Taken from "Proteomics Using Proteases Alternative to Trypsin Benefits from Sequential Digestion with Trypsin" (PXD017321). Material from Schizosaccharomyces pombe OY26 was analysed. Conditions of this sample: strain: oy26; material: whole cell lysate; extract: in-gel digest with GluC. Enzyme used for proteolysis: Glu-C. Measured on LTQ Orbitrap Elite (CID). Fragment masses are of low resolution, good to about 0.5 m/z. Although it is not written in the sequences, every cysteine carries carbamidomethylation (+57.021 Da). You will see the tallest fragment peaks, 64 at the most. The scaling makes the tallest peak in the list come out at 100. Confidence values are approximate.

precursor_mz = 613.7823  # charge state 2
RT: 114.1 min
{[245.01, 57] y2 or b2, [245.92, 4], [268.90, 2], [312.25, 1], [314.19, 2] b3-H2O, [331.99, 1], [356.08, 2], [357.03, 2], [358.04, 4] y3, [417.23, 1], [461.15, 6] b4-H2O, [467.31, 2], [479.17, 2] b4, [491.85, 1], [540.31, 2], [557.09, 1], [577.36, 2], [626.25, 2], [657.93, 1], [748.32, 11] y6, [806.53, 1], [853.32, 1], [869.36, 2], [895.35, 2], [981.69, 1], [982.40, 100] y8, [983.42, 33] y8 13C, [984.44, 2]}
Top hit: (+42.01)-SDSFFKDIPE - very high
Calculated monoisotopic mass: 1225.5503 Da
Share of listed intensity explained: 87%
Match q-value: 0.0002
Neutral mass: 1225.550 Da
Residues the ladder does not order: S1-D2, S3-F4, F5-D7, I8-E10